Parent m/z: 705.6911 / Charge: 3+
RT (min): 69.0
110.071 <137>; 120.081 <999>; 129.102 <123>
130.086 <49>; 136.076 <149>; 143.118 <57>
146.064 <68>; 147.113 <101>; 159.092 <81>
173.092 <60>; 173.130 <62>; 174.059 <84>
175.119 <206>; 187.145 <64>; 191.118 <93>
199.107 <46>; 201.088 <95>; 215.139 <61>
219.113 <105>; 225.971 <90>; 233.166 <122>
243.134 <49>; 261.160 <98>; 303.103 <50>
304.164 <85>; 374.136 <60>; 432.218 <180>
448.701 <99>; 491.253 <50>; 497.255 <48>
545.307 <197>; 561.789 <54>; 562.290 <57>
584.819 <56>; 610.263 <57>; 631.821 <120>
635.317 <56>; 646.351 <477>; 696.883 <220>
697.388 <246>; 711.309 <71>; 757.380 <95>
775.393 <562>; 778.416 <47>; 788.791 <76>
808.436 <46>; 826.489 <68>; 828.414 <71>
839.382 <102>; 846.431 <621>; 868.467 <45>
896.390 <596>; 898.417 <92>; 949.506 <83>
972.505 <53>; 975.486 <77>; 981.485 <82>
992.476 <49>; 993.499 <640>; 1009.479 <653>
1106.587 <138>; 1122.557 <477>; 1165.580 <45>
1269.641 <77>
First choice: [Acetyl]-MEAVHTQGILFAETLQER
How sure: near certain
Also possible: none in contention
Formula: C92H147N25O30S | Monoisotopic mass: 2114.0466 Da | Bonds covered: 16 of 17 | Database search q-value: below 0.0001 | Neutral mass: 2114.051 Da | Stretches of unproven order: V4-H5
Labelled peaks:
110.071 <137> = imm(H); 120.081 <999> = imm(F); 129.102 <123> = none
130.086 <49> = none; 136.076 <149> = none; 143.118 <57> = none
146.064 <68> = a1; 147.113 <101> = none; 159.092 <81> = none
173.092 <60> = int(EA-CO); 173.130 <62> = none; 174.059 <84> = b1
175.119 <206> = y1; 187.145 <64> = int(TL-CO); 191.118 <93> = int(FA-CO)
199.107 <46> = none; 201.088 <95> = int(EA); 215.139 <61> = int(TL)
219.113 <105> = int(FA); 225.971 <90> = none; 233.166 <122> = int(LF-CO)
243.134 <49> = none; 261.160 <98> = int(LF); 303.103 <50> = b2
304.164 <85> = y2; 374.136 <60> = b3; 432.218 <180> = y3
448.701 <99> = b8(2+); 491.253 <50> = none; 497.255 <48> = y8(2+)
545.307 <197> = y4; 561.789 <54> = b10(2+); 562.290 <57> = b10(2+)+i
584.819 <56> = none; 610.263 <57> = b5; 631.821 <120> = none
635.317 <56> = b11(2+); 646.351 <477> = y5; 696.883 <220> = none
697.388 <246> = none; 711.309 <71> = b6; 757.380 <95> = y6-H2O
775.393 <562> = y6; 778.416 <47> = none; 788.791 <76> = none
808.436 <46> = none; 826.489 <68> = none; 828.414 <71> = y7-H2O
839.382 <102> = b7; 846.431 <621> = y7; 868.467 <45> = none
896.390 <596> = b8; 898.417 <92> = none; 949.506 <83> = none
972.505 <53> = none; 975.486 <77> = y8-H2O; 981.485 <82> = a9
992.476 <49> = none; 993.499 <640> = y8; 1009.479 <653> = b9
1106.587 <138> = y9; 1122.557 <477> = b10; 1165.580 <45> = none
1269.641 <77> = b11

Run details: Organism of origin: Scophthalmus maximus. Sample details: material: liver lipid droplets; time: 48 hours post-injection; treatment: PBS injection (control). Protein digestion was performed with trypsin. Fragment spectra were generated by HCD and measured on Q Exactive HF.